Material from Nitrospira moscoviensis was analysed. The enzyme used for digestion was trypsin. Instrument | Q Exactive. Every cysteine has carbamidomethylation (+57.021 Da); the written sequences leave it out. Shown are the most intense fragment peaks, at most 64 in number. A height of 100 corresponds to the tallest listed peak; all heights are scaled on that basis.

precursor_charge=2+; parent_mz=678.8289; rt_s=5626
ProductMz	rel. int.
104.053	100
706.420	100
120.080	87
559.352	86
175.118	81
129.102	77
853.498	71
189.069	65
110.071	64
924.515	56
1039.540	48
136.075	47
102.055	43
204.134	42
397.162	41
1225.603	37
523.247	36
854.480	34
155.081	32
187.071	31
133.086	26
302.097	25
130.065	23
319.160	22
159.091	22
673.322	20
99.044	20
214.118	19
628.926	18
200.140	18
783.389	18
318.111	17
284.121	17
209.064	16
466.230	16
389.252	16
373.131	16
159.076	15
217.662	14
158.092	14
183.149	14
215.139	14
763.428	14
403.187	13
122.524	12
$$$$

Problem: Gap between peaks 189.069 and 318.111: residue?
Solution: The spacing comes out at 129.042. That corresponds to glutamate (E), residue mass 129.043.

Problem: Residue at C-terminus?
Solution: Arginine [R].

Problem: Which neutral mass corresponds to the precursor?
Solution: 1355.643 Da; that is (m/z − 1.00728) times 2.

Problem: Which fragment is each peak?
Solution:
| m/z | ion |
|---|---|
| 175.118 | y_1 |
| 389.252 | y_3 |
| 559.352 | y_5 |
| 706.420 | y_6 |
| 853.498 | y_7 |
| 924.515 | y_8 |
| 1039.540 | y_9 |
| 1225.603 | y_11 |
| 189.069 | b_2 |
| 318.111 | b_3 |
| 158.092 | y_1-17 |
| 159.076 | internal GE-28 |
| 187.071 | internal GE |
| 215.139 | internal LT |
| 302.097 | internal GED |
| 373.131 | internal GEDA |
| 102.055 | E immonium |
| 104.053 | M immonium |
| 120.080 | F immonium |

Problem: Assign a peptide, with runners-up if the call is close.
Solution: MGEDAFFGLLTR
Confidence: 99%
Alternatives: none found
Likely interfering peptide: VCHWLGVDPGEFLGFDGK (3+), giving y_2 204.134, y_3 319.160, b_3 397.162, y_4 466.230, y_5 523.247